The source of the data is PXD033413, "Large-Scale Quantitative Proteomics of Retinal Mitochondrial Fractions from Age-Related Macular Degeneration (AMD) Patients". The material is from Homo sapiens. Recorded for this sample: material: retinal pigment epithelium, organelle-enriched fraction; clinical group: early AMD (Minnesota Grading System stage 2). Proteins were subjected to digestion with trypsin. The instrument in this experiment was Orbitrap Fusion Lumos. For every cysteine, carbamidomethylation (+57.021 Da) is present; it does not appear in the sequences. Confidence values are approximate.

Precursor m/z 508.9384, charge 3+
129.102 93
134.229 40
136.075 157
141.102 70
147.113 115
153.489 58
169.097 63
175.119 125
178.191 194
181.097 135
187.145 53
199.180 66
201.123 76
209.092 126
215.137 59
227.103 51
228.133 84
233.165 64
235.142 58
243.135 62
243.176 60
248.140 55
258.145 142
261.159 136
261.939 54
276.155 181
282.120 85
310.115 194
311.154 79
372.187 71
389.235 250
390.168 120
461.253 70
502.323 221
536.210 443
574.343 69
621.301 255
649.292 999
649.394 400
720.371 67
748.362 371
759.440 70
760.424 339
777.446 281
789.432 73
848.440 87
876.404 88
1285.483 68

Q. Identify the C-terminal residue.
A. Lysine, written K.

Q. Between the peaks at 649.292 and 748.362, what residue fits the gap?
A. Measured gap 99.070 versus residue mass 99.068: a match to valine (V).

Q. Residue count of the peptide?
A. Its length is 13 residues.

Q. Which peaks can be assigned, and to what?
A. 147.113 y1, 276.155 y2, 389.235 y3, 502.323 y4, 649.394 y5, 777.446 y6, 310.115 b3, 536.210 b5, 649.292 b6, 748.362 b7, 129.102 y1-H2O, 258.145 y2-H2O, 759.440 y6-H2O, 760.424 y6-NH3, 282.120 a3, 621.301 a6, 720.371 a7, 209.092 internal-PE-H2O, 215.137 internal-EI-CO, 227.103 internal-PE, 228.133 internal-VQ, 233.165 internal-FL-CO, 243.135 internal-EI, 261.159 internal-FL

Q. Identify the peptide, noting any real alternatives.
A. N[Deamidated]GHPEIVQFLLEK
Confidence: 0.95

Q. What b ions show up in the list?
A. b3, b5, b6 and b7.

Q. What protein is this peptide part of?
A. NAD-capped RNA hydrolase NUDT12 (NUDT12, Q9BQG2), residues 56 to 68.

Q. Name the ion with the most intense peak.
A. m/z 649.292 = b6; the first 6 residues (NGHPEI), charge 1+.